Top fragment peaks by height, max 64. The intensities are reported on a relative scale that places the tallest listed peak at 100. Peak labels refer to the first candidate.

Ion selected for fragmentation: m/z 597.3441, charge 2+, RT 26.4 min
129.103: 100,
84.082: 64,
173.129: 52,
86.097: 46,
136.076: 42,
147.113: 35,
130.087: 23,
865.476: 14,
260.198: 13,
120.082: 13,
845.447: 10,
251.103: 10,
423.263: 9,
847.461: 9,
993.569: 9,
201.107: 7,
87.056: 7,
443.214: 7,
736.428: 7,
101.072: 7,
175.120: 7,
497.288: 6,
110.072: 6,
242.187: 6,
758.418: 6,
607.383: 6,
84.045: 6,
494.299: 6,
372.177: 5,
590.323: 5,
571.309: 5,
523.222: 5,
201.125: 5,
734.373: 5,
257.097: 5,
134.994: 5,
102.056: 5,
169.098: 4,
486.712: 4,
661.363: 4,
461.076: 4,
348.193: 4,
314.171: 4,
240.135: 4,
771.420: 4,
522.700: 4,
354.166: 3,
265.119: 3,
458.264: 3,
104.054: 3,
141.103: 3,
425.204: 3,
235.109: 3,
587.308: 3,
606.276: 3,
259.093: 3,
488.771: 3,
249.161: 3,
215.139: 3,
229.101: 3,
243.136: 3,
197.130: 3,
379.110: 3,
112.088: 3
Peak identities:
- 84.05: imm. E-H2O
- 84.08: imm. K-NH3
- 86.10: imm. L/I
- 102.06: imm. E
- 129.10: y1-H2O
- 130.09: y1-NH3
- 136.08: imm. Y
- 147.11: y1
- 173.13: a2
- 201.13: b2
- 215.14: internal-EL-CO
- 235.11: internal-AY
- 242.19: y2-H2O
- 243.14: internal-EL
- 259.09: internal-EE
- 260.20: y2
- 314.17: internal-ELA
- 348.19: internal-LAY
- 354.17: internal-EEL-H2O
- 372.18: internal-EEL
- 423.26: y3
- 443.21: internal-EELA
- 458.26: b4
- 488.77: y8-NH3²⁺
- 494.30: y4
- 497.29: y8²⁺
- 587.31: b5
- 607.38: y5
- 736.43: y6
- 771.42: b7
- 847.46: y7-H2O
- 865.48: y7
- 993.57: y8
Best hit: SLKEELAYLK 99%
Modified residues: none
Formula: C55H92N12O17
Calculated mass: 1192.6703 Da
Precursor error: +2.8 ppm
Backbone bonds with an ion: 8 of 9
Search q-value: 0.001
Source protein: Keratin, type I cytoskeletal 14 (KRT14, P02533)
Taxon: Homo sapiens

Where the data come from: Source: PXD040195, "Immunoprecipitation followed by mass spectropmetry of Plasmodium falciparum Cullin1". Source organism: Plasmodium falciparum 3D7. Conditions of this sample: material: parasite lysate (asexual erythrocytic stages); genotype: GFP-expressing control; treatment: GFP-Trap immunoprecipitation; time: asynchronous culture; medium: RPMI 1640-albumax with human erythrocytes; extract: GFP-Trap eluate, in-gel tryptic digest. The protease here was trypsin. Precursors were fragmented using HCD; instrument: Q Exactive HF.